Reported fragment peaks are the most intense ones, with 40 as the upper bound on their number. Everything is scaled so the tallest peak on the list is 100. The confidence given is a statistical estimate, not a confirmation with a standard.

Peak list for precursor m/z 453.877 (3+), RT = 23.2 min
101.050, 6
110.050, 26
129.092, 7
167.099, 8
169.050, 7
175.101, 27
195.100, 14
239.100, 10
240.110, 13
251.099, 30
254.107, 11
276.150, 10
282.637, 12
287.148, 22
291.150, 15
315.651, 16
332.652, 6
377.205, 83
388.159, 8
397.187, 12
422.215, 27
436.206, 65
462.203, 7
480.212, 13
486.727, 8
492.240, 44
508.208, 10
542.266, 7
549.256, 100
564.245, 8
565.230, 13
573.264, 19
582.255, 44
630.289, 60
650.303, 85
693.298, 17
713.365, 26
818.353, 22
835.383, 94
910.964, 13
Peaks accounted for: y3 377.205, y9 2+ 486.727, y4 492.240, b5-NH3 508.208, y5 549.256, b6-H2O 564.245, b6-NH3 565.230, b6 582.255, y6 650.303, y8-NH3 818.353, y8 835.383
Top hit: QGTTHGQTGDTTR
Confidence in the match: confident
Alternative assignments: none
Modifications: none; Chemical formula: C52H86N20O23; Intensity explained: 50%; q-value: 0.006; Source protein: Filaggrin-2 (FLG2, Q5D862); Species: Homo sapiens; Neutral mass: 1358.609 Da; Order not shown by the fragments: Q1-T4, T11-R13

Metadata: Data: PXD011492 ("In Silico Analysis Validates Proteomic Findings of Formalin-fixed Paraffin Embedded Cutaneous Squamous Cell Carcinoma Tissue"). Organism(s): Homo sapiens. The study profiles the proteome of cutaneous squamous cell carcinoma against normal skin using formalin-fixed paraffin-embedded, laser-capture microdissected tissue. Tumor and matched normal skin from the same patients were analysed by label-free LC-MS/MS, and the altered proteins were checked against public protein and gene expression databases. The sample: material: skin tissue, formalin-fixed paraffin-embedded, laser-capture microdissected; clinical group: normal skin. The sample was digested using trypsin. Measurements were performed with LTQ Orbitrap as the instrument.